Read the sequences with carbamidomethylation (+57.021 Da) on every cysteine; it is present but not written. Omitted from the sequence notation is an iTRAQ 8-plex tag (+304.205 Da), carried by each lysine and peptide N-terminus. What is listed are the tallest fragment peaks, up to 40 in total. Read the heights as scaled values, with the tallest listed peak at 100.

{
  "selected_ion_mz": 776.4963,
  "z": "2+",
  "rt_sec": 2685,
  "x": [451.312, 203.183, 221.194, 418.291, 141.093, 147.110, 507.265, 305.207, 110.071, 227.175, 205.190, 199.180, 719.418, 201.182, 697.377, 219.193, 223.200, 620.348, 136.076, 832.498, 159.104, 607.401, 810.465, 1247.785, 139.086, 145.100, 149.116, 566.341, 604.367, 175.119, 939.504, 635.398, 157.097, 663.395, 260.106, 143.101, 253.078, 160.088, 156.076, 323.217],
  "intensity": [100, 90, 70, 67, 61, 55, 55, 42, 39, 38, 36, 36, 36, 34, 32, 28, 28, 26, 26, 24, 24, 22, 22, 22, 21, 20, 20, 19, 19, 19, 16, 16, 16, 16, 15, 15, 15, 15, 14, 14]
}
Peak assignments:
451.312	y1
607.401	y3
507.265	b2
620.348	b3
719.418	b4
832.498	b5
305.207	intact tag
Peptide call: SDIVLLGVK (confidence 99%)
Modifications: only the fixed ones
Molecular formula: C57[13C]14H126N16[15N]2O19
Calculated monoisotopic mass: 1550.9857 Da
Precursor mass error: -4.9 ppm
Matched intensity: 24%
Backbone bonds with an ion: 6 of 8
Neutral mass: 1550.978 Da
Stretches of unproven order: S1-D2, G7-V8

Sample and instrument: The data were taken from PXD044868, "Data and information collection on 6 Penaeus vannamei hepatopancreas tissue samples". Species sampled: Penaeus vannamei. Sample details: material: hepatopancreas; treatment: white spot syndrome virus infection; time: 12 h post infection. The digestion used trypsin. Instrument used: Q Exactive HF.